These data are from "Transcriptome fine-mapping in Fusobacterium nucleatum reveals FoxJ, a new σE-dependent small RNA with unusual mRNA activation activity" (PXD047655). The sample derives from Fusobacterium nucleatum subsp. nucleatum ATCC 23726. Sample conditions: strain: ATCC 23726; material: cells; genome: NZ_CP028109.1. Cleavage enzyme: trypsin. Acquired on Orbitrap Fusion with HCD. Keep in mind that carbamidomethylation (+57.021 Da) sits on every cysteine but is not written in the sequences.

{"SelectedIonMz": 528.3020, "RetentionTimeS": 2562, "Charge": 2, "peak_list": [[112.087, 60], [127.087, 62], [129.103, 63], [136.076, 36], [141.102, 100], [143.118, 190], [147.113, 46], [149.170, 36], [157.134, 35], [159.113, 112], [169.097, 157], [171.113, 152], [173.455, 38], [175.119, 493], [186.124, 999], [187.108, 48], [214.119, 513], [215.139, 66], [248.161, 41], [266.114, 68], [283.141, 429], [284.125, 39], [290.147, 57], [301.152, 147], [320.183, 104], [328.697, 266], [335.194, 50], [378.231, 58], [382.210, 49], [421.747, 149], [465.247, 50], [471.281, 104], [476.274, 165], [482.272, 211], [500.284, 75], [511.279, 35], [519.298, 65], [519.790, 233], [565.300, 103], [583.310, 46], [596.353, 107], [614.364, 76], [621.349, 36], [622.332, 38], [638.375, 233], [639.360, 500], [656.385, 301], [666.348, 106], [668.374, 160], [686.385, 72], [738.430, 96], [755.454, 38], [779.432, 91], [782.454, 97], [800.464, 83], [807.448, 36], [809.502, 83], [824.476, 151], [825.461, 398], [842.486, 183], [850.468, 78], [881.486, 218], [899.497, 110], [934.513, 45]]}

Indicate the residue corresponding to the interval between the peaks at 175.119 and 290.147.
They sit 115.028 apart, and that matches aspartate (D) (residue mass 115.027).

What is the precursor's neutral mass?
It comes to 1054.589 Da, via (m/z − 1.00728) × 2.

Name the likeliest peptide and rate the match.
NVSVPLRDR (very strong)

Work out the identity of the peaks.
175.119 → y1
290.147 → y2
656.385 → y5
328.697 → y5 2+
755.454 → y6
378.231 → y6 2+
842.486 → y7
421.747 → y7 2+
471.281 → y8 2+
214.119 → b2
301.152 → b3
881.486 → b8
638.375 → y5-H2O
639.360 → y5-NH3
320.183 → y5-NH3 2+
738.430 → y6-NH3
824.476 → y7-H2O
825.461 → y7-NH3
283.141 → b3-H2O
284.125 → b3-NH3
382.210 → b4-H2O
186.124 → a2
519.298 → p-H2O 2+
519.790 → p-NH3 2+
159.113 → internal-VS-CO
169.097 → internal-VS-H2O
187.108 → internal-VS
482.272 → internal-PLRD
112.087 → imm. R-NH3